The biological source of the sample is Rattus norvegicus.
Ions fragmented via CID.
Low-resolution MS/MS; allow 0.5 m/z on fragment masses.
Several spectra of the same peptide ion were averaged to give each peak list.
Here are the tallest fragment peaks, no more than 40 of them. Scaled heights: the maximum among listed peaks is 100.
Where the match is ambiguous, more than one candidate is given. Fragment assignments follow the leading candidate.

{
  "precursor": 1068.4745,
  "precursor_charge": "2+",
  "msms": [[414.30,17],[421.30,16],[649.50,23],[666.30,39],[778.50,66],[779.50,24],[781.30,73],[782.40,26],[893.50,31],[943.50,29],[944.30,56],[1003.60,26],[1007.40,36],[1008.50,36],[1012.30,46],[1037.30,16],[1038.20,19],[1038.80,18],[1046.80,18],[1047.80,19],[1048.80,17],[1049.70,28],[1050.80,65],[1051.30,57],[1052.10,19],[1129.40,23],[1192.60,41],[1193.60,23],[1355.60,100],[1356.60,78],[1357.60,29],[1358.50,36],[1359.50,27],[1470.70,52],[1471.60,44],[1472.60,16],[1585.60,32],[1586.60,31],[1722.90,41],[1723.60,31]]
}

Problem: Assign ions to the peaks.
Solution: 1355.60 = y11, 1356.60 = y11 13C, 781.30 = b6, 778.50 = y6, 944.30 = b7, 1470.70 = y12, 1012.30 = y16++, 1471.60 = y12 13C, 1722.90 = y14, 1192.60 = y10, 666.30 = b5, 1358.50 = b11, 1007.40 = y8, 1585.60 = y13, 893.50 = y7, 943.50 = y15++, 1359.50 = b11 13C, 782.40 = b6 13C, 779.50 = y6 13C, 1193.60 = y10 13C, 649.50 = y5, 1129.40 = b9, 414.30 = b3, 421.30 = y3

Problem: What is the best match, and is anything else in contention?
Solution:
#1 (+42.01)-AHYHDDYGKNDEVEFVR, probability 99%

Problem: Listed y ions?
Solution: y3, y5, y6, y7, y8, y10, y11, y12, y13, y14, y15 and y16.

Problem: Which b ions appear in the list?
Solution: b3, b5, b6, b7, b9 and b11.